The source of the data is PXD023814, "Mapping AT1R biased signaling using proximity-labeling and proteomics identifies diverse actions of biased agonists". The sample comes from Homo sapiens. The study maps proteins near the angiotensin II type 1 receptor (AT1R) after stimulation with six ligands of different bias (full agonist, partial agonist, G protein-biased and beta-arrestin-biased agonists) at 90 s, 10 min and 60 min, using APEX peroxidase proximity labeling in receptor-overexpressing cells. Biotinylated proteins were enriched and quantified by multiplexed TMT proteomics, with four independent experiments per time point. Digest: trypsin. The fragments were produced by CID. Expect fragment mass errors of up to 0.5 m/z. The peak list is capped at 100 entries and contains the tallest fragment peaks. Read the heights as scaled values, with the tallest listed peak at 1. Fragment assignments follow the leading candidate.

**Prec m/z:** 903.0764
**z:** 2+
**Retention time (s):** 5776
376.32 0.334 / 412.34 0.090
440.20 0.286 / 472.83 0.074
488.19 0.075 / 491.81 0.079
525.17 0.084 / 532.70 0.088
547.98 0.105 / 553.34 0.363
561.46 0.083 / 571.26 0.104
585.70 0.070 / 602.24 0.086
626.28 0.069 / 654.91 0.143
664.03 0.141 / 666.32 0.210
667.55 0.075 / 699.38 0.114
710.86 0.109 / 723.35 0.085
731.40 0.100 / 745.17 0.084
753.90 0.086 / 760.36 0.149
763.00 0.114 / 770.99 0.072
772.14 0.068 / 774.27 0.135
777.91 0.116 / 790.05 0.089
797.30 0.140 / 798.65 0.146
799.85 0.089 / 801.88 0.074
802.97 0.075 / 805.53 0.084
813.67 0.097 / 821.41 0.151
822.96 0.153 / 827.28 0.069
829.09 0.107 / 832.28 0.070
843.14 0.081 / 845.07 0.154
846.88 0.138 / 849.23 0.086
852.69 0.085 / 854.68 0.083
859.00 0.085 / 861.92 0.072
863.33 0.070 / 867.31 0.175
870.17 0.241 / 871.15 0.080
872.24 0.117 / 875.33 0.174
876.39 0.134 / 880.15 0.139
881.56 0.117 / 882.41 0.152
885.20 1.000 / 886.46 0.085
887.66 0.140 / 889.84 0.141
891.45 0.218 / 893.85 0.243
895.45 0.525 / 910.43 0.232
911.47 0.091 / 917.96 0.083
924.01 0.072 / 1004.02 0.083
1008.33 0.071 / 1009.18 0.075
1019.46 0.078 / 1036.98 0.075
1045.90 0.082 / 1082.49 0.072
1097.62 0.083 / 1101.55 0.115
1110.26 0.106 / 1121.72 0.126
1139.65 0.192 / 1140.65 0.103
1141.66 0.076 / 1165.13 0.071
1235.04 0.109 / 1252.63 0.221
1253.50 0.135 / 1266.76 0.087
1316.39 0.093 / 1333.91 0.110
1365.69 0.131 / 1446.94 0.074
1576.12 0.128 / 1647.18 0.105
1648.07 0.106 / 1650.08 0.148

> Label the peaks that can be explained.
895.45 b6, 553.34 b3, 440.20 b2, 893.85 parent-H2O^2, 910.43 y8, 1252.63 y11, 666.32 b4 or y6-H2O, 1139.65 y10, 797.30 y7, 1253.50 y11+i, 1365.69 y12, 1333.91 b10, 571.26 y5, 1140.65 y10+i, 911.47 y8+i, 1446.94 b11

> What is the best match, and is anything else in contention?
{"(+229.16)-PLLINDLLLVLSPR": "near certain, 99%"}